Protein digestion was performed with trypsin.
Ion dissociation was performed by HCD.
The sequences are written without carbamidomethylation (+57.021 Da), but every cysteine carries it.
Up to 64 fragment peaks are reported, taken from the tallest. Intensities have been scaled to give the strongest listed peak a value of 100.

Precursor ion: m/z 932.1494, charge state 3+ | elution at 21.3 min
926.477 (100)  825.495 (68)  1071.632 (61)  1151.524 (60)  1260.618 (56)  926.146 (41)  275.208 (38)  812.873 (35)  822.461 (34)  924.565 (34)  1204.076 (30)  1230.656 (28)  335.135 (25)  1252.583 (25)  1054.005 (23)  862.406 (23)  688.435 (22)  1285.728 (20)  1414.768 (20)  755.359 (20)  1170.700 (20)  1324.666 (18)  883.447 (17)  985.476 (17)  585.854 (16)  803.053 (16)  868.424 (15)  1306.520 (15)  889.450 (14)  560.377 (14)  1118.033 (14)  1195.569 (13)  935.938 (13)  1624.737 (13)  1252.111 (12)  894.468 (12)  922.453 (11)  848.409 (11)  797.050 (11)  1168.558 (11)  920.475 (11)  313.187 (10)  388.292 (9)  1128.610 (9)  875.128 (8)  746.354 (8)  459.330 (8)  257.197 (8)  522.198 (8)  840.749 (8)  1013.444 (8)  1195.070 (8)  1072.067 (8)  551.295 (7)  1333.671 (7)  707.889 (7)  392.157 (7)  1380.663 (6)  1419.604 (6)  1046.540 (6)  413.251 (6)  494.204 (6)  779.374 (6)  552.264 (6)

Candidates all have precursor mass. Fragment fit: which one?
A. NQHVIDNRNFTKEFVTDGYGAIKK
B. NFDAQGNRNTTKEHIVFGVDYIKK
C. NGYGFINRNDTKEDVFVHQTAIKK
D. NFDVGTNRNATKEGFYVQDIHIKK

The answer is C. Matched b and y ions per candidate: 7 for A, 6 for B, 36 for C and 5 for D.

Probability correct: 0.99
Ions assigned: 257.20 y2-H2O, 275.21 y2, 335.14 b3, 388.29 y3, 392.16 b4, 413.25 y7++, 459.33 y4, 522.20 b5-NH3, 560.38 y5, 585.85 y10++, 688.44 y6, 707.89 y12++, 746.35 b13-H2O++, 755.36 b13++, 812.87 b14++, 822.46 y14++, 825.50 y7, 862.41 b15++, 875.13 y22+++, 922.45 b8, 924.57 y8, 926.15 parent-H2O+++, 926.48 parent-NH3+++, 935.94 b16++, 985.48 b17++, 1054.01 b18++, 1071.63 y9, 1072.07 y18++, 1118.03 b19++, 1128.61 y19++, 1151.52 b10, 1168.56 b20++, 1170.70 y10, 1195.07 b21-H2O++, 1195.57 b21-NH3++, 1204.08 b21++, 1230.66 y21++, 1252.11 b22-NH3++, 1252.58 b11, 1260.62 b22++, 1285.73 y11, 1324.67 b23++, 1380.66 b12, 1414.77 y12, 1624.74 b14